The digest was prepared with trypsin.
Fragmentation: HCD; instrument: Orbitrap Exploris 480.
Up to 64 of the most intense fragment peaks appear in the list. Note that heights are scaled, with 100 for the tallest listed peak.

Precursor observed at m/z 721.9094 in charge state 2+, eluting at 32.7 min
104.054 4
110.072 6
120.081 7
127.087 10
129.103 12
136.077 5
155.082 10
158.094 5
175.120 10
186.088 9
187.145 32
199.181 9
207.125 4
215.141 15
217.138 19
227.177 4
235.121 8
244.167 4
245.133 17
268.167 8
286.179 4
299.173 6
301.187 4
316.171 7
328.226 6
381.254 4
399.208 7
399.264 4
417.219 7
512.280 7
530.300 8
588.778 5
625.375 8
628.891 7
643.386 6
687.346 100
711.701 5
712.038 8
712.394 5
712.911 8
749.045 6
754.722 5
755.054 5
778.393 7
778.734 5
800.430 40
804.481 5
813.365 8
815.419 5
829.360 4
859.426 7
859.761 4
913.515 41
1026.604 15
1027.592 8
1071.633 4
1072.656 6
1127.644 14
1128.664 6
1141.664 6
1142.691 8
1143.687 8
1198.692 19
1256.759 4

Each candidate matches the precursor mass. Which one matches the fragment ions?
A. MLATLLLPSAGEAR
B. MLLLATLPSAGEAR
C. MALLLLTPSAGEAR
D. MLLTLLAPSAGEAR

Choice A (MLATLLLPSAGEAR).

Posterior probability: 99%
Peak labels: y1 +R at 175.120, y7 at 687.346, y8 +L at 800.430, y9 +L at 913.515, y10 +L at 1026.604, y11 +T at 1127.644, y12 +A at 1198.692, b2 +ML at 245.133, b3 +A at 316.171, b4 +T at 417.219, b5 +L at 530.300, b6 +L at 643.386, y1-NH3 at 158.094, b4-H2O at 399.208, b6-H2O at 625.375, a2 at 217.138, precursor-H2O^2+ at 712.911, TL-CO internal at 187.145, LL-CO internal at 199.181, TL internal at 215.141, LL internal at 227.177, LAT-H2O internal at 268.167, LAT internal at 286.179, TLL internal at 328.226, LATL internal at 399.264, M immonium at 104.054